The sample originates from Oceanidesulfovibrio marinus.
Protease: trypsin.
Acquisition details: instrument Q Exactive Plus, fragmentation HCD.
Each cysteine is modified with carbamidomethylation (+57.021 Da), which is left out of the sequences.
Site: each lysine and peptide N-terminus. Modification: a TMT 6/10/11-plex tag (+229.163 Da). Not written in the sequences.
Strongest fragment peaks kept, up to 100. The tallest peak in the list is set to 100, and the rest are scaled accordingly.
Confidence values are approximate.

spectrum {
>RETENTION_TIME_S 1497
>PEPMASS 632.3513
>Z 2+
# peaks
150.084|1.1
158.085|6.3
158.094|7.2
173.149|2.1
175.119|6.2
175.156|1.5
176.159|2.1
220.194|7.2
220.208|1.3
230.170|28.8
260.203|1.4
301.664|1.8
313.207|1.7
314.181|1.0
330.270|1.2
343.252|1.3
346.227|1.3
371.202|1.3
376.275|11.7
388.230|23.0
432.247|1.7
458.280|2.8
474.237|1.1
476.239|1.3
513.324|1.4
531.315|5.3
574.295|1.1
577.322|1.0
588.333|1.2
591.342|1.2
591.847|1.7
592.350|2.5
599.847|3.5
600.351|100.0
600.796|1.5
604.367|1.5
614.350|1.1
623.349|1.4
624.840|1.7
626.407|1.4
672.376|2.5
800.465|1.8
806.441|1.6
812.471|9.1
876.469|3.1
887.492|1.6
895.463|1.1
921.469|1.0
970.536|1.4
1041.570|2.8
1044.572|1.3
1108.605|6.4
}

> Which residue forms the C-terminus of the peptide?
Arginine (R)

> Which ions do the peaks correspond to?
175.119 -> y1 +R | 388.230 -> y4 +GGV | 574.295 -> y6 +AD | 800.465 -> y8 +IL | 887.492 -> y9 +S | 577.322 -> b3 +M[Oxidation]SI | 876.469 -> b6 +LAD | 158.094 -> y1-NH3 | 314.181 -> y3-NH3 | 371.202 -> y4-NH3 | 513.324 -> b3-CH4SO | 626.407 -> b4-CH4SO | 812.471 -> b6-CH4SO | 600.351 -> precursor-CH4SO++ | 623.349 -> precursor-H2O++ | 230.170 -> whole tag

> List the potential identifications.
M[Oxidation]SILADGGVR
Conf.: high, 99%

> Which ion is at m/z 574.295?
m/z 574.295 is labelled y6, which refers to the last 6 residues (ADGGVR), charge 1+.